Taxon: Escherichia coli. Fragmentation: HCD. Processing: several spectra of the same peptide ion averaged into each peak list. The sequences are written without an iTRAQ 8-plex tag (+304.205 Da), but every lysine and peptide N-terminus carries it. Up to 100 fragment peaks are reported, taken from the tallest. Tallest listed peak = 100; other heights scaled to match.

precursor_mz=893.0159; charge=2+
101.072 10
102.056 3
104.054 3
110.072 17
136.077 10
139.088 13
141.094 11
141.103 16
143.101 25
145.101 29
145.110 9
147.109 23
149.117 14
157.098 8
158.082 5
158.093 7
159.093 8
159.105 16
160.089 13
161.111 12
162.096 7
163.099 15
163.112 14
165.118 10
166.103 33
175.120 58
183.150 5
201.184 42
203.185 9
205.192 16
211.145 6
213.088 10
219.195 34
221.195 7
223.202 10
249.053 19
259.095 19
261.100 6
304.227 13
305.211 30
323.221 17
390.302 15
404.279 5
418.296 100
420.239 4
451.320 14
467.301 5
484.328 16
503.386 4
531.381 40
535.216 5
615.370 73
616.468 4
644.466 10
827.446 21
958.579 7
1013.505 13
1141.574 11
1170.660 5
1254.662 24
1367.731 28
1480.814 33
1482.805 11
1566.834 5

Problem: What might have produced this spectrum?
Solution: LIIQGEPDMPIVR
Certainty: 99%

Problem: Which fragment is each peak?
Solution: imm. Q (101.072) | imm. E (102.056) | imm. M (104.054) | y1-NH3 (158.093) | y1 (175.120) | int(PI-CO) (183.150) | int(PI) (211.145) | int(PD) (213.088) | cleaved tag (305.211) | a1 (390.302) | b1 (418.296) | y4-NH3 (467.301) | y4 (484.328) | a2 (503.386) | b2 (531.381) | y5 (615.370) | a3 (616.468) | b3 (644.466) | y7 (827.446) | b6 (958.579) | y9 (1013.505) | y10 (1141.574) | b8 (1170.660) | y11 (1254.662) | y12 (1367.731)

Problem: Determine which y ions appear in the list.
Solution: y1, y4, y5, y7, y9, y10, y11 and y12.

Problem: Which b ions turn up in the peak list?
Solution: b1, b2, b3, b6 and b8.

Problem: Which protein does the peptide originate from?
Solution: Cardiolipin synthase B (clsB, P0AA84), residues 252 to 264.